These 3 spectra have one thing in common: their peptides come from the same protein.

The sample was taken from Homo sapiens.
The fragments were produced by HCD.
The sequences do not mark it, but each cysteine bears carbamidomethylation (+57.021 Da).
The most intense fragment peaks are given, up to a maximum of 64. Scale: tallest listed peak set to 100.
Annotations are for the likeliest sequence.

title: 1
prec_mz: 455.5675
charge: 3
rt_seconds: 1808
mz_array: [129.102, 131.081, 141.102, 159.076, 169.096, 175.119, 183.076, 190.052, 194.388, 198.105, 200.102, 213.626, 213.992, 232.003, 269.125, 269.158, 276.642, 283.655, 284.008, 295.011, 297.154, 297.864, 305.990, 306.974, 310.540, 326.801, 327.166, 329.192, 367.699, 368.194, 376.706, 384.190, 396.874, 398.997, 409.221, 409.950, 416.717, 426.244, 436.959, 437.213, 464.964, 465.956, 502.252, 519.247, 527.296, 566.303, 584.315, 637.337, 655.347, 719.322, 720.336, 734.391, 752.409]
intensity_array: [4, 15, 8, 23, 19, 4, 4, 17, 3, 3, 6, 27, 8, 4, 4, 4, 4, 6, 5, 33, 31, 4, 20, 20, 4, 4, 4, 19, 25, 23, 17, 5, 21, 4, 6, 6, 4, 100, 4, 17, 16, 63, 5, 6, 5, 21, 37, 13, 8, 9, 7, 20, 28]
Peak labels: 175.119 is y1 +R | 329.192 is y3 +PG | 426.244 is y4 +P | 213.626 is y4^2 | 527.296 is y5 +T | 584.315 is y6 +G | 655.347 is y7 +A | 752.409 is y8 +P | 376.706 is y8^2 | 159.076 is b2 +AS | 327.166 is b4 +PA | 409.221 is y4-NH3 | 566.303 is y6-H2O | 283.655 is y6-H2O^2 | 637.337 is y7-H2O | 734.391 is y8-H2O | 367.699 is y8-H2O^2 | 368.194 is y8-NH3^2 | 437.213 is b5-H2O | 131.081 is a2 | 141.102 is internal-PA-CO | 169.096 is internal-PA | 200.102 is internal-AQ | 297.154 is internal-PAQ | 384.190 is internal-SPAQ
Sequence: ASPAQASPAGTPPGR
Conf.: near certain, 99%
Competing matches: nothing close

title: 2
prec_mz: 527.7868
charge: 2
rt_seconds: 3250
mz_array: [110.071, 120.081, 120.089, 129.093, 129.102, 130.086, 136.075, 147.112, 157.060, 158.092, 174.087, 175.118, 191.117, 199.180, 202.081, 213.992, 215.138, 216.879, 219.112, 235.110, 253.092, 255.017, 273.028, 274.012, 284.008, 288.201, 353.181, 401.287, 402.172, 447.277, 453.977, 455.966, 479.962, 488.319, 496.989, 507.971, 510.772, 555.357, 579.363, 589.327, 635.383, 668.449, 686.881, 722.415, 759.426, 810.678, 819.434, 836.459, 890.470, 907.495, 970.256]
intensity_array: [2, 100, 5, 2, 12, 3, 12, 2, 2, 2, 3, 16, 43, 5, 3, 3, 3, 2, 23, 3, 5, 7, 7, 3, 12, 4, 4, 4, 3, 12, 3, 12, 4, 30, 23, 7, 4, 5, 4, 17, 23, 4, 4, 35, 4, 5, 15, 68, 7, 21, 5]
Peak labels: 175.118 is y1 +R | 288.201 is y2 +L | 401.287 is y3 +I | 488.319 is y4 +S | 635.383 is y5 +F | 722.415 is y6 +S | 836.459 is y7 +N | 907.495 is y8 +A | 219.112 is b2 +FA | 158.092 is y1-NH3 | 819.434 is y7-NH3 | 890.470 is y8-NH3 | 402.172 is b4-H2O | 191.117 is a2 | 174.087 is internal-NS-CO | 202.081 is internal-NS | 120.081 is immonium F
Sequence: FANSFSILR
Conf.: near certain, 99%
Competing matches: nothing close

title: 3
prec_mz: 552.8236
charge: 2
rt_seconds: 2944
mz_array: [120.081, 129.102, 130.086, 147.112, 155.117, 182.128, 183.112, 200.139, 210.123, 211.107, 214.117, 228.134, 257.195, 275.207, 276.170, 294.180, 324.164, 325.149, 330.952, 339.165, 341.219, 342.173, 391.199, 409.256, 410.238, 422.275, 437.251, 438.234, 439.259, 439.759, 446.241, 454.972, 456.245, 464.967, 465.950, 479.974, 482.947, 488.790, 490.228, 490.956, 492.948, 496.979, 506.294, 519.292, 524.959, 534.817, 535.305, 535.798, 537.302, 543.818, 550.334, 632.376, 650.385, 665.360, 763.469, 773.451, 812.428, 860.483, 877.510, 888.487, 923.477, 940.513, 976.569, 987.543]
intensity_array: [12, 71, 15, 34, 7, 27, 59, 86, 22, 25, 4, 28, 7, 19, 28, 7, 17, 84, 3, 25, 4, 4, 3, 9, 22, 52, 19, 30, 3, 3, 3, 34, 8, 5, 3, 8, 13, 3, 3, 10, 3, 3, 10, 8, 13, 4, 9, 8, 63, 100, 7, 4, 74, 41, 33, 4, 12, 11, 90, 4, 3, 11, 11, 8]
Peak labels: 147.112 is y1 +K | 275.207 is y2 +K | 422.275 is y3 +F | 537.302 is y4 +D | 650.385 is y5 +I | 763.469 is y6 +L | 877.510 is y7 +N | 439.259 is y7^2 | 488.790 is y8^2 +V | 228.134 is b2 +QV | 342.173 is b3 +N | 129.102 is y1-H2O | 130.086 is y1-NH3 | 257.195 is y2-H2O | 519.292 is y4-H2O | 632.376 is y5-H2O | 860.483 is y7-NH3 | 210.123 is b2-H2O | 211.107 is b2-NH3 | 324.164 is b3-H2O | 325.149 is b3-NH3 | 437.251 is b4-H2O | 438.234 is b4-NH3 | 550.334 is b5-H2O | 665.360 is b6-H2O | 812.428 is b7-H2O | 940.513 is b8-H2O | 200.139 is a2 | 543.818 is prec-H2O^2 | 214.117 is internal-VN | 276.170 is internal-FK | 341.219 is internal-NLI | 391.199 is internal-DFK | 456.245 is internal-NLID | 120.081 is immonium F | 439.759 is y7^2 13C
Sequence: QVNLIDFKK
Conf.: near certain, 99%
Competing matches: nothing close

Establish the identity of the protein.
Transmembrane protease serine 13 (TMPRSS13, Q9BYE2).

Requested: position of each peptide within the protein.
ASPAQASPAGTPPGR (19-33), FANSFSILR (282-290), QVNLIDFKK (471-479).

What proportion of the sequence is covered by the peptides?
Sequence coverage: 33/586 residues, 6%.